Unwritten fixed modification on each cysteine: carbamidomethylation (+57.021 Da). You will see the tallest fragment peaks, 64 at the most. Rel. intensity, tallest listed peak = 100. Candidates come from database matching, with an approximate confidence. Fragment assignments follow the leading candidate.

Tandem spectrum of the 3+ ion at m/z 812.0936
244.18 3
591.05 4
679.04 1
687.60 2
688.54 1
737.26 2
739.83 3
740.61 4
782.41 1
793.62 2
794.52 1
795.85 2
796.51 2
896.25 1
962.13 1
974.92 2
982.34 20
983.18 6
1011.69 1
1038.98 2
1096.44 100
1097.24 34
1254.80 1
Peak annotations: y2 +PK at 244.18 | b6 at 782.41 | b9 2+ +RIE at 591.05 | b13 2+ at 795.85 | b17 2+ at 982.34 | b19 2+ +LD at 1096.44 | y14-H2O 2+ at 739.83
Call: ARVYYERIEPIAESLGDLDPK
ID confidence: 90%
Chemical formula: C109H172N28O35 | Error: +2.0 ppm | Explained intensity: 68% | Backbone bonds with an ion: 5 of 20 | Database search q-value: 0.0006 | From protein: Iron uptake system component EfeM (efeM, P39596) | Organism: Bacillus subtilis | Measured neutral mass: 2433.259 Da | Order not fixed by the main ion series: A1-E6, R7-E9, P10-E13, S14-D17, L18-D19, P20-K21

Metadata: The origin of the sample is Bacillus subtilis subsp. subtilis str. 168. Experimental condition: strain: 168 trp+; material: cells (intracellular proteins); extract: Lys-C digest; method: LTQ Orbitrap Elite, CID. MS2 fragmentation method: CID. Fragment tolerance: 0.5 m/z.